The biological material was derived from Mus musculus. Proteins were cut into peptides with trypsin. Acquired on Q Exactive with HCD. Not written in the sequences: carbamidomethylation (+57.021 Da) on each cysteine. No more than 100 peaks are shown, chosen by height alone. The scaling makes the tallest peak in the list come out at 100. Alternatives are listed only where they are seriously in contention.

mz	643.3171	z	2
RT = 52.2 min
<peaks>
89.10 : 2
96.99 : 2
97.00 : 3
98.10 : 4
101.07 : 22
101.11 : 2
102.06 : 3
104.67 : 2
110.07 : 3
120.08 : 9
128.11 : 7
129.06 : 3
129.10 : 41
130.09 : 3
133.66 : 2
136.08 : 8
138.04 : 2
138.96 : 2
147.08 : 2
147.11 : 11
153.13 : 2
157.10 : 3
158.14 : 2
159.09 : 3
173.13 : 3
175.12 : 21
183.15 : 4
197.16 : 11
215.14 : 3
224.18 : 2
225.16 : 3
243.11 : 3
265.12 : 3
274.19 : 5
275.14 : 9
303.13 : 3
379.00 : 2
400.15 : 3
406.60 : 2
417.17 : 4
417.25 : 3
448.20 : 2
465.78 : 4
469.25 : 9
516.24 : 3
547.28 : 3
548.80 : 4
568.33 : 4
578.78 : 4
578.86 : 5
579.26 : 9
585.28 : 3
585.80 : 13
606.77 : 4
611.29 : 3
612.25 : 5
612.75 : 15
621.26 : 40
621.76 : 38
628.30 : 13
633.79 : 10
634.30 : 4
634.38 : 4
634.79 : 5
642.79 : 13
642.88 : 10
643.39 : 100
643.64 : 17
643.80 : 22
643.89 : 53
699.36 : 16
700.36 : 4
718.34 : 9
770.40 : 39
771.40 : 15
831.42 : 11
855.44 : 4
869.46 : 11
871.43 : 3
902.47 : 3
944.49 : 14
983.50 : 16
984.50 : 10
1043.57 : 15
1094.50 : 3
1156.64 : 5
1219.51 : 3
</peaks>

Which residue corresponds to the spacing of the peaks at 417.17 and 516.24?
Subtraction gives 99.07, which matches the residue mass of valine (V) (99.07).

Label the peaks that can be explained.
immonium Q 101.07, immonium F 120.08, a2 147.08, y1 175.12, a3 275.14, b3 303.13, b4-NH3 400.15, b4 417.17, y3 469.25, b5 516.24, y4 568.33, y5 699.36, y5 iso1 700.36, y6 770.40, y6 iso1 771.40, y7 869.46, y8 983.50, b10-NH3 1094.50

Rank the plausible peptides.
SSQNVAMVFFR, 0.90

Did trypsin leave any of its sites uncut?
None present.

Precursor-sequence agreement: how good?
Calculated m/z 643.3215 implies an error of -6.9 ppm.

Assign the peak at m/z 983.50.
That peak, m/z 983.50, is y8: the last 8 residues (NVAMVFFR), charge 1+.